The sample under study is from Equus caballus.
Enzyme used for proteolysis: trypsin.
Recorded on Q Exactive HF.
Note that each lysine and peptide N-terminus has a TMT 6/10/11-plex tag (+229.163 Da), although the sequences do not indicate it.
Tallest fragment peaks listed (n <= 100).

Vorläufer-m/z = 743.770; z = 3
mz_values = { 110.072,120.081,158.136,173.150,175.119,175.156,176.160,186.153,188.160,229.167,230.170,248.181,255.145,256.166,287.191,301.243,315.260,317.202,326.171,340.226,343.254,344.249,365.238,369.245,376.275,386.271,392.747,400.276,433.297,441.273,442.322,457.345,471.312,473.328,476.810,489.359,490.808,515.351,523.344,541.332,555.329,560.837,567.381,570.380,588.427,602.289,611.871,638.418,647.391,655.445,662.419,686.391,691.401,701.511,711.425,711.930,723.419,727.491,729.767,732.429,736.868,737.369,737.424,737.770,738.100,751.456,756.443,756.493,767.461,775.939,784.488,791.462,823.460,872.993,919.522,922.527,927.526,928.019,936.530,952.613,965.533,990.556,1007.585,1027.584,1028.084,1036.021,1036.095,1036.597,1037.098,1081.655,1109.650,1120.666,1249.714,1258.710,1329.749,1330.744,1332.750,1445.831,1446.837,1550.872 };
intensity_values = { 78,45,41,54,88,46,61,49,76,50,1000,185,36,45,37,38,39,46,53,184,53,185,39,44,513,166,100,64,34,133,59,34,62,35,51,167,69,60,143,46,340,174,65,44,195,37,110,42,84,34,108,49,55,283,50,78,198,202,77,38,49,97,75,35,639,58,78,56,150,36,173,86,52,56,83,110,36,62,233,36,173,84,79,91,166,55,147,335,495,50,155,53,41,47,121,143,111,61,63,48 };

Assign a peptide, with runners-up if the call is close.
  RVVAEPVELAQEFRK [99%]

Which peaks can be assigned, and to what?
376.275 -> y1+, 340.226 -> y3++, 1007.585 -> y6+, 1120.666 -> y7+, 560.837 -> y7++, 1249.714 -> y8+, 1445.831 -> y10+, 723.419 -> y10++, 823.460 -> y12++, 872.993 -> y13++, 922.527 -> y14++, 386.271 -> b1+, 655.445 -> b4+, 784.488 -> b5+, 392.747 -> b5++, 441.273 -> b6++, 490.808 -> b7++, 1109.650 -> b8+, 555.329 -> b8++, 611.871 -> b9++, 647.391 -> b10++, 711.425 -> b11++, 1550.872 -> b12+, 775.939 -> b12++, 927.526 -> b14++, 515.351 -> y2-NH3+, 662.419 -> y3-NH3+, 791.462 -> y4-NH3+, 919.522 -> y5-NH3+, 990.556 -> y6-NH3+, 567.381 -> b3-NH3+, 638.418 -> b4-NH3+, 767.461 -> b5-NH3+, 457.345 -> a2+, 756.493 -> a5+, 1081.655 -> a8+, 737.770 -> precursor-H2O+++, 738.100 -> precursor-NH3+++, 326.171 -> EPV internal, 120.081 -> F immonium, 230.170 -> whole tag, 711.930 -> b11++ isotope, 928.019 -> b14++ isotope, 1446.837 -> y10+ isotope

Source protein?
NADH dehydrogenase [ubiquinone] iron-sulfur protein 3, mitochondrial (NDUFS3, A0A5F5PRK6), residues 318 to 332; the same sequence is also encoded elsewhere (other genes: 1).

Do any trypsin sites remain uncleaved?
After R1 and R14; 2 in total.